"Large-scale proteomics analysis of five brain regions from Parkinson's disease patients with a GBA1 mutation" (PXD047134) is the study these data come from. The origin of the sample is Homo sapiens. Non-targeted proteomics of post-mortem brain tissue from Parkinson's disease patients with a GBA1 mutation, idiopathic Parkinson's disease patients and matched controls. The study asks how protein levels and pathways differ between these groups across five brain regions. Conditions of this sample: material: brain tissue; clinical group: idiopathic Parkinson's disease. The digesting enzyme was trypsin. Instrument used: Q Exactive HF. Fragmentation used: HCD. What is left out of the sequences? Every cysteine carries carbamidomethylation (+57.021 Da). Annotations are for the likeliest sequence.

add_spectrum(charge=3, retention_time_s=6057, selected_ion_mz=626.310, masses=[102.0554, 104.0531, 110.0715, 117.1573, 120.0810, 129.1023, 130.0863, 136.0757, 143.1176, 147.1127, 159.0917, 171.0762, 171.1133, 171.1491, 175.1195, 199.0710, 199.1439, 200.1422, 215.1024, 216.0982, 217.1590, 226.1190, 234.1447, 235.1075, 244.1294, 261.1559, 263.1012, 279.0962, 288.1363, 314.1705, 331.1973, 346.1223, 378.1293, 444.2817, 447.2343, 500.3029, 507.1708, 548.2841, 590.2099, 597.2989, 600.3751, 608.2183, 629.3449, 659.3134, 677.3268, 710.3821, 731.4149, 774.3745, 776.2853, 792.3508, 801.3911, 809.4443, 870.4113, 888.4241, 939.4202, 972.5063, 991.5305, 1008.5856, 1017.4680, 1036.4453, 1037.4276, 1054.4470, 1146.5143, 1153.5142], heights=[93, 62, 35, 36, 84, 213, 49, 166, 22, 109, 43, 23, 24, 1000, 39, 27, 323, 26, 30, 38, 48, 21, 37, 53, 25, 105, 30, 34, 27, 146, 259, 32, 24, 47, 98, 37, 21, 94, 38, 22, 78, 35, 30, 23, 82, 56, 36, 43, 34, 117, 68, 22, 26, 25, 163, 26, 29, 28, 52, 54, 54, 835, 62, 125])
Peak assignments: y(3) at 331.1973, y(1)-H2O at 129.1023, y(3)-NH3 at 314.1705, y(1) at 147.1127, E immonium at 102.0554, b(2)-NH3²⁺ at 120.0810, y(6) at 600.3751, b(7) at 801.3911, b(10) at 1146.5143, M immonium at 104.0531, b(9) at 1017.4680, y(1)-NH3 at 130.0863, y(4) at 444.2817, b(4) at 500.3029, y(2) at 234.1447, y(7) at 731.4149, int. SEE at 346.1223, b(5) at 629.3449, int. MGV at 288.1363, b(8)-H2O at 870.4113, b(8) at 888.4241
Putative peptide: RVMLEGDSEEMGVIPSK
Confidence: 99%
Alternative assignments: none
Molecular formula: C78H133N21O28S2
Calculated monoisotopic mass: 1875.9070 Da
Matched intensity: 27%
Bond coverage: 11 of 16
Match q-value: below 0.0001
From protein: Disks large homolog 2 (DLG2, Q15700)
Neutral mass: 1875.908 Da